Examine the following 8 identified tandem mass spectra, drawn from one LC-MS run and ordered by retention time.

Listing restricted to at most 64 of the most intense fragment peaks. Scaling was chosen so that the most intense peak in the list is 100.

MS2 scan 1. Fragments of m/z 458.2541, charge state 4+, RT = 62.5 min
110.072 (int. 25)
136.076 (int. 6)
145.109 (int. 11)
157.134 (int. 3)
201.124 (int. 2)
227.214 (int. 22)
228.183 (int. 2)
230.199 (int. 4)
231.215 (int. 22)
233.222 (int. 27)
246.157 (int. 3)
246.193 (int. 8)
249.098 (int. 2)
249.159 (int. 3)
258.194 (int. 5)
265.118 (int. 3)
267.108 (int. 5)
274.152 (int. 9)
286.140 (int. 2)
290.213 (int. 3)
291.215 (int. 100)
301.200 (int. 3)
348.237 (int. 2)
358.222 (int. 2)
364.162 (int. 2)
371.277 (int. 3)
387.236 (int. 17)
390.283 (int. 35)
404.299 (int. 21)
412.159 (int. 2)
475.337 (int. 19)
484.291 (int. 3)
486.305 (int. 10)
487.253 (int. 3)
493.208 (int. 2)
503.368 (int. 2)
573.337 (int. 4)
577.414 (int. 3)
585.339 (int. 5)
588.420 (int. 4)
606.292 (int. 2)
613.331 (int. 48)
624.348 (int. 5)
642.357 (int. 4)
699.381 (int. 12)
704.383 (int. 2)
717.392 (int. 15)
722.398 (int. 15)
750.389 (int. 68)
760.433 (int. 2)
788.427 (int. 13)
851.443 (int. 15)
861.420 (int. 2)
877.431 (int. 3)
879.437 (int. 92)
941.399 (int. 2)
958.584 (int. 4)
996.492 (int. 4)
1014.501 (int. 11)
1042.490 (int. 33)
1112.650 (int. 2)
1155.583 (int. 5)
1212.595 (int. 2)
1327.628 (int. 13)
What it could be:
1) [iTRAQ4plex]-ELPEHEYLGDLVK[iTRAQ4plex] - very strong, 99%
PTMs: an iTRAQ 4-plex tag on the N-terminus and an iTRAQ 4-plex tag on K13
Backbone bonds with an ion: 12 of 12
Precursor neutral mass: 1828.987 Da
Residues the ladder does not order: none
Fragment assignments: 291.215 -> y1+, 879.437 -> b6+, 750.389 -> b5+, 613.331 -> b4+, 390.283 -> y2+, 1042.490 -> b7+, 110.072 -> Imm-H, 387.236 -> b2+, 722.398 -> a5+, 851.443 -> a6+, 1327.628 -> b10+, 1014.501 -> a7+, 145.109 -> tag ion, 274.152 -> b1+, 136.076 -> Imm-Y, 1155.583 -> b8+, 585.339 -> a4+, 267.108 -> int EH, 246.157 -> a1+, 484.291 -> b3+, 249.098 -> int EH-H2O, 364.162 -> int PEH, 493.208 -> int PEHE, 1212.595 -> b9+, 503.368 -> y3+, 861.420 -> b6-H2O+, 286.140 -> int LGD

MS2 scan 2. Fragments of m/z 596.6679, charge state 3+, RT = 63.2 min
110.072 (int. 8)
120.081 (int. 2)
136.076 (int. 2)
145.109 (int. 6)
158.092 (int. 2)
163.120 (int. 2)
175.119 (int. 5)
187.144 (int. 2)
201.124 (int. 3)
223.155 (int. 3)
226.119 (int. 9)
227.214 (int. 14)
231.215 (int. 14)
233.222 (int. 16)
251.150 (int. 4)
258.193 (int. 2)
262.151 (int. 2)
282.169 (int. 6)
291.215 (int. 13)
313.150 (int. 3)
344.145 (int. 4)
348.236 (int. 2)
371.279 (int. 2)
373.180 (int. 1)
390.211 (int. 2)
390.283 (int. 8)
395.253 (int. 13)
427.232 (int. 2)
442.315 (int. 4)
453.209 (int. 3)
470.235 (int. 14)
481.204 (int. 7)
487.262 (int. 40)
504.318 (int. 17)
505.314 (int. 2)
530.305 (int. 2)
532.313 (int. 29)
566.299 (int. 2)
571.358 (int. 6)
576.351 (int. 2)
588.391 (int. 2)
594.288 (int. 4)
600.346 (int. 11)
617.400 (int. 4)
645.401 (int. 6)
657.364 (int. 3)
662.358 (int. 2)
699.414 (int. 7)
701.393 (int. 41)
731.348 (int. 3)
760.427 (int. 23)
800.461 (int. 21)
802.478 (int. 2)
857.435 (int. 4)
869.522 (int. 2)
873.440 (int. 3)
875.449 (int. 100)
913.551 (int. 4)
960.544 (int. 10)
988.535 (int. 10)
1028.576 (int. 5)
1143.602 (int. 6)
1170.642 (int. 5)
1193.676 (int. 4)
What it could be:
1) [iTRAQ4plex]-HIHIDDIVTLPQSR - very strong, 99%
PTMs: an iTRAQ 4-plex tag on the N-terminus
Backbone bonds with an ion: 13 of 13
Precursor neutral mass: 1786.982 Da
Residues the ladder does not order: none
Fragment assignments: 875.449 -> b6+, 701.393 -> y6+, 487.262 -> y4+, 532.313 -> b3+, 760.427 -> b5+, 800.461 -> y7+, 504.318 -> a3+, 470.235 -> y4-NH3+, 395.253 -> b2+, 600.346 -> y5+, 960.544 -> a7+, 988.535 -> b7+, 226.119 -> int PQ, 110.072 -> Imm-H, 481.204 -> int HIDD, 145.109 -> tag ion, 282.169 -> b1+, 645.401 -> b4+, 1143.602 -> y10+, 175.119 -> y1+, 1028.576 -> y9+, 1170.642 -> b9-H2O+, 913.551 -> y8+, 344.145 -> int IDD, 617.400 -> a4+, 857.435 -> b6-H2O+, 251.150 -> int IH, 201.124 -> int VT, 223.155 -> int IH-CO, 313.150 -> int PQS, 390.211 -> y3+, 262.151 -> y2+, 158.092 -> y1-NH3+, 373.180 -> y3-NH3+
Probably mixed in: [iTRAQ4plex]-IIAEQLGVNEADVK[iTRAQ4plex], charge 3, m/z 596.34; its peaks: 291.215 -> y1+, 371.279 -> b2+, 390.283 -> y2+, 442.315 -> b3+, 505.314 -> y3+, 571.358 -> b4+, 576.351 -> y4+, 699.414 -> b5+, 869.522 -> b7+

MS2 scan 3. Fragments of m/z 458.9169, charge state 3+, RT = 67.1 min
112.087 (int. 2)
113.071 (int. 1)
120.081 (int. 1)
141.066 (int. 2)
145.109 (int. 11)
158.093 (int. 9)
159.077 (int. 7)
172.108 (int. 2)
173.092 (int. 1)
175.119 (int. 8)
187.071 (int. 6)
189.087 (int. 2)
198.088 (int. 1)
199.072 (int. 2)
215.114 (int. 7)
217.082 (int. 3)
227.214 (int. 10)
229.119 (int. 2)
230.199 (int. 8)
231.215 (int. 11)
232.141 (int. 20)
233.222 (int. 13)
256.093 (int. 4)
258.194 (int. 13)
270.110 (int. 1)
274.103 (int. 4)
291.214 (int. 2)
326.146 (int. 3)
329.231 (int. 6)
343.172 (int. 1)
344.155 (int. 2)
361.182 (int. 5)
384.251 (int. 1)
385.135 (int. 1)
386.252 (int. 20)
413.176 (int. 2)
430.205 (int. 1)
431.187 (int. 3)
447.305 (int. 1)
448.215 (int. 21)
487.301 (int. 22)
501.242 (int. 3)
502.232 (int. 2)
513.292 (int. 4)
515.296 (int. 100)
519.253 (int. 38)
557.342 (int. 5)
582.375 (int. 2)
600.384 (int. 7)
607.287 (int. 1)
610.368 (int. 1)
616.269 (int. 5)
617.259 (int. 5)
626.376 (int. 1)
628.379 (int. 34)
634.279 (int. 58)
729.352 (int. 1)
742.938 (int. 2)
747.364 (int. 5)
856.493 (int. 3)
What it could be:
1) [iTRAQ4plex]-LAGELIDASEGR - very strong, 99%
PTMs: an iTRAQ 4-plex tag on the N-terminus
Backbone bonds with an ion: 11 of 11
Precursor neutral mass: 1373.729 Da
Residues the ladder does not order: none
Fragment assignments: 515.296 -> b4+, 634.279 -> y6+, 519.253 -> y5+, 628.379 -> b5+, 487.301 -> a4+, 448.215 -> y4+, 386.252 -> b3+, 232.141 -> y2+, 258.194 -> b1+, 145.109 -> tag ion, 158.093 -> y1-NH3+, 175.119 -> y1+, 230.199 -> a1+, 215.114 -> y2-NH3+, 159.077 -> int AS, 600.384 -> a5+, 329.231 -> b2+, 187.071 -> int GE, 747.364 -> y7+, 361.182 -> y3+, 616.269 -> y6-H2O+, 617.259 -> y6-NH3+, 274.103 -> int DAS, 256.093 -> int DAS-H2O, 501.242 -> y5-H2O+, 217.082 -> int SE, 856.493 -> b7+, 431.187 -> y4-NH3+, 229.119 -> int ID, 189.087 -> int SE-CO, 112.087 -> Imm-R-NH3, 199.072 -> int SE-H2O, 344.155 -> y3-NH3+, 141.066 -> int AS-H2O, 729.352 -> y7-H2O+, 610.368 -> b5-H2O+, 430.205 -> y4-H2O+, 343.172 -> y3-H2O+

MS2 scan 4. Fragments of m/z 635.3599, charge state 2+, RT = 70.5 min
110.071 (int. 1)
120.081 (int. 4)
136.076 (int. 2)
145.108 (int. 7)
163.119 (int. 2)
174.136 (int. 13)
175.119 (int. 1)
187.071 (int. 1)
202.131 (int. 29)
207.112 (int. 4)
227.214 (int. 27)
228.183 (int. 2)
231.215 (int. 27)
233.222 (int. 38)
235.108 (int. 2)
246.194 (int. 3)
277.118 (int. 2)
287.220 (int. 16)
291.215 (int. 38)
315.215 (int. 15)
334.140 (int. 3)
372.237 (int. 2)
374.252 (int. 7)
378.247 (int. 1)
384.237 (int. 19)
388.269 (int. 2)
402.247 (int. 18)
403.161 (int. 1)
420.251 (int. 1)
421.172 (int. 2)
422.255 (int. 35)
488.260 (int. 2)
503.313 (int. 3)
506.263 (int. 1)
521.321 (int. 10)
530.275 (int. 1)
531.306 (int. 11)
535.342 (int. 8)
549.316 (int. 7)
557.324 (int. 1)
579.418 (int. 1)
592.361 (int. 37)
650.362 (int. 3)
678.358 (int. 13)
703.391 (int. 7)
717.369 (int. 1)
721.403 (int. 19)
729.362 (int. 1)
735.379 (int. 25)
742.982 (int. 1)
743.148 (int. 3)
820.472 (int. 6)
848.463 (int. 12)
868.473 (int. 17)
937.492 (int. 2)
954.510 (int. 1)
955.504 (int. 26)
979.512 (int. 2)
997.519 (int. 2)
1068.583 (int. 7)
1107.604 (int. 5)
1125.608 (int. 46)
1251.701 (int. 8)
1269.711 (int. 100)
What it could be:
1) [iTRAQ4plex]-GLSFEGLMK[iTRAQ4plex] - very strong, 99%
PTMs: an iTRAQ 4-plex tag on the N-terminus and an iTRAQ 4-plex tag on K9
Backbone bonds with an ion: 8 of 8
Precursor neutral mass: 1268.705 Da
Residues the ladder does not order: none
Fragment assignments: 1269.711 -> precursor+, 291.215 -> y1+, 592.361 -> y4+, 422.255 -> y2+, 202.131 -> b1+, 955.504 -> y7+, 735.379 -> b6+, 721.403 -> y5+, 384.237 -> b3-H2O+, 402.247 -> b3+, 868.473 -> y6+, 287.220 -> a2+, 315.215 -> b2+, 678.358 -> b5+, 174.136 -> a1+, 848.463 -> b7+, 531.306 -> b4-H2O+, 521.321 -> a4+, 535.342 -> y3+, 549.316 -> b4+, 1068.583 -> y8+, 145.108 -> tag ion, 703.391 -> y5-H2O+, 374.252 -> a3+, 820.472 -> a7+, 120.081 -> Imm-F, 207.112 -> int SF-CO, 650.362 -> a5+, 334.140 -> int FEG, 235.108 -> int SF, 421.172 -> int SFEG, 277.118 -> int FE, 979.512 -> b8+, 937.492 -> y7-H2O+, 717.369 -> b6-H2O+, 187.071 -> int EG

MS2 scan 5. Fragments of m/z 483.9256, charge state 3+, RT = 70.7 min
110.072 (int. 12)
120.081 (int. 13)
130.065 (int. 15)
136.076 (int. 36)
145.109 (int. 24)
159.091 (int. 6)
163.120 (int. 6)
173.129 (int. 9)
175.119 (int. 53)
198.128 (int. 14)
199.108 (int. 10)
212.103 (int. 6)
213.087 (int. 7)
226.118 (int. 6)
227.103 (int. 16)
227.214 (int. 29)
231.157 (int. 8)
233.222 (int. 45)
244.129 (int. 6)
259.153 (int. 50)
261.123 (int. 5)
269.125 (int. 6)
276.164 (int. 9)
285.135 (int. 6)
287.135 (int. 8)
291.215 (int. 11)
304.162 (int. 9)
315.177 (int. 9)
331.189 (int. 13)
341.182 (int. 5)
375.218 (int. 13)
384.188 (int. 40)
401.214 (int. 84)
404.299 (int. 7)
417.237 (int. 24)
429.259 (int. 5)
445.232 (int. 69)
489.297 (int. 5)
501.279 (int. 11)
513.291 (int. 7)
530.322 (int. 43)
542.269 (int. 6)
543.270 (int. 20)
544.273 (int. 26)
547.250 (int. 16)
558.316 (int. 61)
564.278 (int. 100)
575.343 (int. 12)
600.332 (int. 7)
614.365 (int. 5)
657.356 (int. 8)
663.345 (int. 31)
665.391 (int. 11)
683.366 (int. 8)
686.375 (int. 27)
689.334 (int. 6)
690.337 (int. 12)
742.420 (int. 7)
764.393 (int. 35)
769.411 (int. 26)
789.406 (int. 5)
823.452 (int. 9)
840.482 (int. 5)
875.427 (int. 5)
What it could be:
1) [iTRAQ4plex]-NWLQTVYPER - very strong, 99%
PTMs: an iTRAQ 4-plex tag on the N-terminus
Backbone bonds with an ion: 9 of 9
Precursor neutral mass: 1448.755 Da
Residues the ladder does not order: none
Fragment assignments: 564.278 -> y4+, 401.214 -> y3+, 445.232 -> b2+, 558.316 -> b3+, 175.119 -> y1+, 259.153 -> b1+, 530.322 -> a3+, 384.188 -> y3-NH3+, 136.076 -> Imm-Y, 764.393 -> y6+, 663.345 -> y5+, 686.375 -> b4+, 769.411 -> b5-H2O+, 417.237 -> a2+, 145.109 -> tag ion, 547.250 -> y4-NH3+, 227.103 -> int PE, 199.108 -> int PE-CO, 304.162 -> y2+, 231.157 -> a1+, 287.135 -> y2-NH3+, 159.091 -> Imm-W, 261.123 -> int YP, 875.427 -> y7-NH3+

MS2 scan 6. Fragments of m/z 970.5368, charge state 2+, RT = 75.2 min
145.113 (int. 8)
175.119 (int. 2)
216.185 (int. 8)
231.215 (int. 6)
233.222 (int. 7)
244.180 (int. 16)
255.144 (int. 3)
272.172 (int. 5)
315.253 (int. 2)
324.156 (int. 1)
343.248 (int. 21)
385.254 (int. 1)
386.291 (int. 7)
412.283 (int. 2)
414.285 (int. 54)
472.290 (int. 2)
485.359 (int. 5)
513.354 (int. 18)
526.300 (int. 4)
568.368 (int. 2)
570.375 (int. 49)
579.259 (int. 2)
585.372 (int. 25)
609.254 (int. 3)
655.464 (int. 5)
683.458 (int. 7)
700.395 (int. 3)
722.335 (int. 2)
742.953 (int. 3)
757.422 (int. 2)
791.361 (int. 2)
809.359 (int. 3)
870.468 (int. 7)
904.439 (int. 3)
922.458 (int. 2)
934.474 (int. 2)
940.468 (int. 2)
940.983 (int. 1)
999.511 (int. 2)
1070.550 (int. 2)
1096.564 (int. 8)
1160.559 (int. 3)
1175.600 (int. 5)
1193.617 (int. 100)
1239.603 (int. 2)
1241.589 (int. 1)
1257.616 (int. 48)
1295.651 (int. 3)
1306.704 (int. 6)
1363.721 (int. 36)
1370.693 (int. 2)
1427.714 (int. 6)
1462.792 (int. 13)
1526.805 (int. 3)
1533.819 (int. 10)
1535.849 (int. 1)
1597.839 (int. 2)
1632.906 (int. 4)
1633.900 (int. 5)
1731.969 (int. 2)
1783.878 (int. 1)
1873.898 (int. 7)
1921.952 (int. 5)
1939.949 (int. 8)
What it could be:
1) [iTRAQ4plex]-VVAVGLPPESM[Oxidation]DLSIPR - very strong, 99%
PTMs: an iTRAQ 4-plex tag on the N-terminus and oxidation on M11
Backbone bonds with an ion: 14 of 16
Precursor neutral mass: 1939.059 Da
Residues the ladder does not order: P8-E9, S10-M11
Fragment assignments: 1193.617 -> y11-CH4SO+, 414.285 -> b3+, 570.375 -> b5+, 1257.616 -> y11+, 1363.721 -> y13-CH4SO+, 585.372 -> y5+, 343.248 -> b2+, 513.354 -> b4+, 244.180 -> b1+, 1462.792 -> y14-CH4SO+, 1096.564 -> y10-CH4SO+, 216.185 -> a1+, 870.468 -> y8-CH4SO+, 683.458 -> b6+, 386.291 -> a3+, 1306.704 -> y12-CH4SO+, 1427.714 -> y13+, 272.172 -> y2+, 1633.900 -> y16-CH4SO+ 13C, 485.359 -> a4+, 655.464 -> a6+, 1632.906 -> y16-CH4SO+, 255.144 -> y2-NH3+, 1526.805 -> y14+, 1160.559 -> y10+, 700.395 -> y6+, 472.290 -> y4+, 1239.603 -> y11-H2O+, 315.253 -> a2+, 1370.693 -> y12+, 934.474 -> y8+, 1597.839 -> y15+, 175.119 -> y1+, 999.511 -> y9-CH4SO+, 385.254 -> y3+, 324.156 -> int PPE

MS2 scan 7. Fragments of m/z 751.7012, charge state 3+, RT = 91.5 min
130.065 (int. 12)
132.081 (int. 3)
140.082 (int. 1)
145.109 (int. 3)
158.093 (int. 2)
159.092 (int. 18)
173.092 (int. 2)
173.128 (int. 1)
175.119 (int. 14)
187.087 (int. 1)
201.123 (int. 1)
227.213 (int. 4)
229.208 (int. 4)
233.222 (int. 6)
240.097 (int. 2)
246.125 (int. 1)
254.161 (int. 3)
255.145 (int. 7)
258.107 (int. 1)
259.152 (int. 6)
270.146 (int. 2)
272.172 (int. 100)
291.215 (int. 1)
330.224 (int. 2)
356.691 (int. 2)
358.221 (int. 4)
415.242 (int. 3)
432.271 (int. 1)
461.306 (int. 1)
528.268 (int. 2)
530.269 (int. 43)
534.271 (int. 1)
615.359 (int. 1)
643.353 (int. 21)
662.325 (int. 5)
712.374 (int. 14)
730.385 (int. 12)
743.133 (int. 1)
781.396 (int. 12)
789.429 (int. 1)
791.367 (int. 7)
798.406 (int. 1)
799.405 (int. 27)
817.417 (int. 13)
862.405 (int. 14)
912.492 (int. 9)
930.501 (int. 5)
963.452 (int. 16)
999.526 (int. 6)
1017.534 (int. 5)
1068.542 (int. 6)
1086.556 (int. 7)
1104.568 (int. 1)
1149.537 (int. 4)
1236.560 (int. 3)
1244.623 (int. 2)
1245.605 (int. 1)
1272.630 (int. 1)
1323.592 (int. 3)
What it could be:
1) [iTRAQ4plex]-NVGDLSSLSSWTAEQFDPR - very strong, 99%
PTMs: an iTRAQ 4-plex tag on the N-terminus
Backbone bonds with an ion: 17 of 18
Precursor neutral mass: 2252.082 Da
Residues the ladder does not order: F16-D17
Fragment assignments: 272.172 -> y2+, 530.269 -> b4+, 799.405 -> b7-H2O+, 643.353 -> b5+, 159.092 -> Imm-W, 963.452 -> y8+, 175.119 -> y1+, 712.374 -> b6-H2O+, 862.405 -> y7+, 817.417 -> b7+, 730.385 -> b6+, 912.492 -> b8-H2O+, 1086.556 -> b10-H2O+, 791.367 -> y6+, 255.145 -> y2-NH3+, 259.152 -> b1+, 999.526 -> b9-H2O+, 1017.534 -> b9+, 662.325 -> y5+, 930.501 -> b8+, 358.221 -> b2+, 1149.537 -> y9+, 1236.560 -> y10+, 415.242 -> b3+, 145.109 -> tag ion, 254.161 -> y2-H2O+, 1323.592 -> y11+, 173.092 -> int TA, 240.097 -> int EQ-H2O, 330.224 -> a2+, 158.093 -> y1-NH3+, 534.271 -> y4+, 173.128 -> int LS-CO, 258.107 -> int EQ, 615.359 -> a5+, 1272.630 -> b11-H2O+, 201.123 -> int LS, 1104.568 -> b10+

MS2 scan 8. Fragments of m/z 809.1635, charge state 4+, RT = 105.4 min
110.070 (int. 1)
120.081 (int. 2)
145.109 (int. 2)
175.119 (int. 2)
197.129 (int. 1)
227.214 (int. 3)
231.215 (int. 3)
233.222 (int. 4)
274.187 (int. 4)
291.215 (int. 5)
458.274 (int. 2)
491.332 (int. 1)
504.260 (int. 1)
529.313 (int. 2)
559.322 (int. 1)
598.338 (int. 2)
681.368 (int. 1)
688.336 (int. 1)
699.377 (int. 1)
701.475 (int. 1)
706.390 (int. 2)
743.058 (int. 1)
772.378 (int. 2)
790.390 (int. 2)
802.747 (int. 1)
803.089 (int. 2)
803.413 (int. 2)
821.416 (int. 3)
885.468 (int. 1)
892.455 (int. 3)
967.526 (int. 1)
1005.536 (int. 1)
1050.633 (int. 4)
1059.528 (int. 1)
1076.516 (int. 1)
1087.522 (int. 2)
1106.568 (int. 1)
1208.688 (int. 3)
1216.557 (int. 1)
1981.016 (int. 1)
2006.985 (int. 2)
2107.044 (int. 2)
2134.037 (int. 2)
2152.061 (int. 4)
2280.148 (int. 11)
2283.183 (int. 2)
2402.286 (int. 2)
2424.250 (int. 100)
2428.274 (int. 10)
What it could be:
1) [iTRAQ4plex]-AIEAC[Carbamidomethyl]TIPVVSGVGHETDFTLADFVADVR - strong, 90%
PTMs: an iTRAQ 4-plex tag on the N-terminus and carbamidomethylation on C5
Backbone bonds with an ion: 10 of 28
Precursor neutral mass: 3232.625 Da
Residues the ladder does not order: A1-E3, C5-T6, I7-T20, V25-D27
Fragment assignments: 274.187 -> y2+, 821.416 -> y7+, 892.455 -> y8+, 772.378 -> b6-H2O+, 706.390 -> y6+, 458.274 -> b3+, 803.413 -> y7-H2O+, 529.313 -> b4+, 120.081 -> Imm-F, 145.109 -> tag ion, 790.390 -> b6+, 175.119 -> y1+, 885.468 -> b7-H2O+, 1005.536 -> y9+, 110.070 -> Imm-H, 559.322 -> y5+

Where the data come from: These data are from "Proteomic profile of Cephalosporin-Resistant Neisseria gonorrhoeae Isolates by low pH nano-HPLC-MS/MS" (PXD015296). Sample source (organism): Neisseria gonorrhoeae. Sample details: material: cells; medium: GC agar; time: 20 h growth; extract: whole-cell lysate, tryptic peptides; itraq channels: reference strain ATCC 49226 (114) and three cephalosporin-resistant clinical isolates (115, 116, 117). Cleaved with trypsin. These spectra were measured on Q Exactive.